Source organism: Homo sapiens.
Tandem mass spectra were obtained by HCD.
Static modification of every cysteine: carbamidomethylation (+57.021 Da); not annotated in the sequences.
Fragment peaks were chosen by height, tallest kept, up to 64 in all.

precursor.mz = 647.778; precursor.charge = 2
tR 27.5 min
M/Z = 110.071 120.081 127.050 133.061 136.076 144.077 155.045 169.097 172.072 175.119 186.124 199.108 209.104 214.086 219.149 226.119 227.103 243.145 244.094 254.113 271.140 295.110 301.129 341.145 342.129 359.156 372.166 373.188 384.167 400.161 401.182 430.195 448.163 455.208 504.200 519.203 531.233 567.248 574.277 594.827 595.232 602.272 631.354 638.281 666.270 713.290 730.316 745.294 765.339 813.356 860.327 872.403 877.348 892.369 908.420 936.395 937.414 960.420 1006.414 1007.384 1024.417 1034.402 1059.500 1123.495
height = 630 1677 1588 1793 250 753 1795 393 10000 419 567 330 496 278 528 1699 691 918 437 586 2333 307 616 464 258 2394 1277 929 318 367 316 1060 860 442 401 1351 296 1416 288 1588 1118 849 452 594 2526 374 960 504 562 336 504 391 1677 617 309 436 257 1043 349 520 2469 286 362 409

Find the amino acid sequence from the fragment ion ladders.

Precursor neutral mass is 1293.541 Da (m/z 647.778, charge state 2+).

y series, read from the C-terminus, beginning at water plus a proton (19.018):
y1 133.061: +114.043 = N
y3 359.156: +226.095 = a gap consistent with E + P
y4 430.195: +71.039 = A
y5 567.248: +137.053 = H
y6 730.316: +163.068 = Y
y7 877.348: +147.032 = M(+15.99)
y8 1024.417: +147.069 = F
y9 1123.495: +99.078 = V
Subtracting the last y ion from MH+: 171.05 = a gap consistent with G + N

The b series is read from the N-terminus and starts from a proton (1.007):
b2 172.072: +171.065 = a gap consistent with G + N
b3 271.140: +99.068 = V
b ion 936.395: +665.255 = a gap (residues unknown)
From the last b ion to the whole peptide (MH+, less water): 340.14 = a gap (residues unknown)

Result: {171.065}VFM[Oxidation]YHA{226.095}N, incomplete where a mass is shown.

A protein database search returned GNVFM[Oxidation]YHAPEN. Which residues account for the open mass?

171.065 Da is GN, whose residues add up to 171.064.
226.095 Da is PE, whose residues add up to 226.095.
The whole peptide comes to 1293.545 Da, against 1293.541 measured.

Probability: 0.99
What each peak is: b2 (172.072) | y8 (1024.417) | y3 (359.156) | b3 (271.140) | b2-NH3 (155.045) | y1 (133.061) | Imm-F (120.081) | y7 (877.348) | y5 (567.248) | int M[Oxidation]YHA (519.203) | int YHA (372.166) | int FM[Oxidation]YH (595.232) | y4 (430.195) | y8-CH4SO (960.420) | y6 (730.316) | a3 (243.145) | int M[Oxidation]YH (448.163) | a2 (144.077) | int PE (227.103) | Imm-H (110.071) | int YH (301.129) | b3-NH3 (254.113) | y8-NH3 (1007.384) | y7-NH3 (860.327) | int HA (209.104) | y3-H2O (341.145) | y2-H2O (244.094) | b8 (936.395) | y9 (1123.495) | y8-NH3²⁺ (504.200) | int AP (169.097) | b8-CH4SO (872.403) | y6-NH3 (713.290) | y8-H2O (1006.414) | y7-CH4SO (813.356) | int PE-CO (199.108) | b4-NH3 (401.182) | int FM[Oxidation] (295.110) | y3-NH3 (342.129) | Imm-Y (136.076)